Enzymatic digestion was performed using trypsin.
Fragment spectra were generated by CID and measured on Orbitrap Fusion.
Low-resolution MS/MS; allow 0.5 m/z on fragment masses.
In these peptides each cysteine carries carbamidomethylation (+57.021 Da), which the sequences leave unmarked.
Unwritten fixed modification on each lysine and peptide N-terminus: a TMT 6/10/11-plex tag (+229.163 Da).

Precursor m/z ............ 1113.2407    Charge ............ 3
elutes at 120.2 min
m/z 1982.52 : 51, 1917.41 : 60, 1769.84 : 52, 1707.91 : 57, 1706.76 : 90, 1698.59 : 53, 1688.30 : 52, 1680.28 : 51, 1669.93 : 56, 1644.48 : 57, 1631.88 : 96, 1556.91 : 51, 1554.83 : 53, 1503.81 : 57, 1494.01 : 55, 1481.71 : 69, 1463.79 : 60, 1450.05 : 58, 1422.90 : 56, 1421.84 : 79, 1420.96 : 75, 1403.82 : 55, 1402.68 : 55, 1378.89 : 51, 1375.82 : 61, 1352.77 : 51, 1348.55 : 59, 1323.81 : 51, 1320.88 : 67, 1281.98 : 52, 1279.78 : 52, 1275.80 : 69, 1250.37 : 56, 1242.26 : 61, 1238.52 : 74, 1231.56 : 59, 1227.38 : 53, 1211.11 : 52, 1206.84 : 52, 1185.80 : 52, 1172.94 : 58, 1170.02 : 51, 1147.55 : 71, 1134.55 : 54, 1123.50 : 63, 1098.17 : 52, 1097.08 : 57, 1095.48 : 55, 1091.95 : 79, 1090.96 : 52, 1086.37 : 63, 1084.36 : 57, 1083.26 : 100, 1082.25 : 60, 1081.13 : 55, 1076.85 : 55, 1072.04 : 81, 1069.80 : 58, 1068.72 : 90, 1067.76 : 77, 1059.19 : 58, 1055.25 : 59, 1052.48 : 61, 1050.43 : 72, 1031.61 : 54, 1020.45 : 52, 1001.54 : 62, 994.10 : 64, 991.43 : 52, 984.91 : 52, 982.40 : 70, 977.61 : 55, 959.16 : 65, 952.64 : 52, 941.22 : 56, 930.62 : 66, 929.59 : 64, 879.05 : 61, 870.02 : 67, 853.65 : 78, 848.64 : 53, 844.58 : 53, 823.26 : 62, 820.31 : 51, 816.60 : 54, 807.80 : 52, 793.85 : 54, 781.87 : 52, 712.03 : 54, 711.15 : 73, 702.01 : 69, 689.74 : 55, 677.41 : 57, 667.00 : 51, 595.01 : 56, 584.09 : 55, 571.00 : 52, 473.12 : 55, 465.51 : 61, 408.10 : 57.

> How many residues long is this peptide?
A total of 23 residues.

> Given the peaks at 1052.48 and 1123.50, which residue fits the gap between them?
Peak-to-peak difference 71.02; matches alanine (A), residue mass 71.04.

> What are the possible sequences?
KLDDYLNTPLPEEIDANTCGEDK (confidence 0.99)

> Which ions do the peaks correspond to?
* 677.41 = y4+
* 1052.48 = y7+
* 1123.50 = y8+
* 1238.52 = y9+
* 1706.76 = y13+
* 959.16 = y15++
* 930.62 = b4+
* 1421.84 = b8+
* 1631.88 = b10+
* 816.60 = b10++
* 929.59 = b12++
* 994.10 = b13++
* 1481.71 = b22++
* 1422.90 = b8+ 13C
* 1707.91 = y13+ 13C

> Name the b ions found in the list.
b4, b8, b10, b12, b13 and b22.

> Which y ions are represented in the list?
y4, y7, y8, y9, y13 and y15.